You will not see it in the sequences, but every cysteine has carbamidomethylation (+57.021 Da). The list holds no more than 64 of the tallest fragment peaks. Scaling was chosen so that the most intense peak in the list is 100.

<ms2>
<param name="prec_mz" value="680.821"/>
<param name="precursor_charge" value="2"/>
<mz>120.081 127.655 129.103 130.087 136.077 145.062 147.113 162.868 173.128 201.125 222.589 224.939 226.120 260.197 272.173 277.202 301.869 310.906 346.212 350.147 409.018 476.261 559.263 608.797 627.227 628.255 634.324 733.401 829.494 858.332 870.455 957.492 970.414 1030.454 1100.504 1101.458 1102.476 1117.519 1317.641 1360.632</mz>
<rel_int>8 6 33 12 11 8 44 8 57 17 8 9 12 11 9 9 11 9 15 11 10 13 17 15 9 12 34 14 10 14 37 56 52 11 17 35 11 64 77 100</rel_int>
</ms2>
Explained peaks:
147.113: y1+
260.197: y2+
634.324: y5+
733.401: y6+
870.455: y7+
957.492: y8+
1117.519: y9+
559.263: y9++
608.797: y10++
145.062: b1+
628.255: b5+
970.414: b8+
1101.458: b9+
129.103: y1-H2O+
130.087: y1-NH3+
1100.504: y9-NH3+
226.120: b2-H2O+
Best candidate: (carb)-TVCSHVENMIK
Confidence: 90%
Molecular formula: C55H93N17O19S2; Matched intensity: 52%; Cleavages seen: 9 of 10; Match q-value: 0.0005; Precursor neutral mass: 1359.627 Da; Order not shown by the fragments: E7-N8

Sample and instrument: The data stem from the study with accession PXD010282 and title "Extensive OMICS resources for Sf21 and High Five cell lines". Species in the dataset: Spodoptera frugiperda and Trichoplusia ni. The sample: strain: High Five; material: cells; extract: tryptic peptides, high pH reversed-phase prefractionated; method: MaxQuant Andromeda peak list, HCD FTMS. For digestion, trypsin was used. The peak lists were processed by MaxQuant, which moves fragments of known charge to their 1+ m/z.